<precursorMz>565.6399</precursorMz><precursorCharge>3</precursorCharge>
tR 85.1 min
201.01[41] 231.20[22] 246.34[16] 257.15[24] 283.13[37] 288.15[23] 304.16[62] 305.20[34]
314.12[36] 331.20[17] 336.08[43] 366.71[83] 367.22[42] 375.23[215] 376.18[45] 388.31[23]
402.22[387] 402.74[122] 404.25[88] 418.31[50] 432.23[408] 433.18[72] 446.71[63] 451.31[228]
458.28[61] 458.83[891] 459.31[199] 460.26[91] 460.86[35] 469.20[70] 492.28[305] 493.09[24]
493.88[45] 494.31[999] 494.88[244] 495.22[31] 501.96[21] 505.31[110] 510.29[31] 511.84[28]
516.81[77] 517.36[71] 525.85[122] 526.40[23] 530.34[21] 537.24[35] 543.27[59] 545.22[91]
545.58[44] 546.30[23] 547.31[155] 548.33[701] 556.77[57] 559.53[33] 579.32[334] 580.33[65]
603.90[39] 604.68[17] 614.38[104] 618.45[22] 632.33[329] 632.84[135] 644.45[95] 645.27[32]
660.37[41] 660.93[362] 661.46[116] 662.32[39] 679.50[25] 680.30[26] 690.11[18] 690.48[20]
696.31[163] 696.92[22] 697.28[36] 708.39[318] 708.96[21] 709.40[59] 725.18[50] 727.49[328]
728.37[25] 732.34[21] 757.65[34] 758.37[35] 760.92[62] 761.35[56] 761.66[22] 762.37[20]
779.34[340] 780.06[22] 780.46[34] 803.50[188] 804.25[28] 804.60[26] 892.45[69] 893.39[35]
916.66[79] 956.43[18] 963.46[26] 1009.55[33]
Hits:
  (tmtpro)-GGELAALAEFGAER (confidence 99%)
Mods: a TMTpro tag on the N-terminus; Molecular formula: C68[13C]7H120N18[15N]2O24; Calculated monoisotopic mass: 1693.8960 Da; Precursor error: +1.1 ppm; Matched intensity: 55%; Backbone bonds with an ion: 10 of 13; Precursor neutral mass: 1693.898 Da
Annotation:
304.16	y2
375.23	y3
432.23	y4
579.32	y5
708.39	y6
779.34	y7
892.45	y8
446.71	y8^2
963.46	y9
548.33	b3
661.46	b4
366.71	b5^2
803.50	b6
916.66	b7
458.83	b7^2
494.31	b8^2
632.33	b10^2
660.93	b11^2
696.31	b12^2
530.34	b3-H2O
376.18	y3 13C
433.18	y4 13C
580.33	y5 13C
662.32	b4 13C
893.39	y8 13C

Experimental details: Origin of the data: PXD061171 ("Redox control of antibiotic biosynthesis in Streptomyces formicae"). The sample was sourced from Streptomyces formicae. Conditions of this sample: material: whole-cell biomass; medium: SFM agar; time: 5 days growth. Protease for the digest: trypsin. Setup: Orbitrap Eclipse, CID. MS2 resolution: low (0.5 m/z tolerance).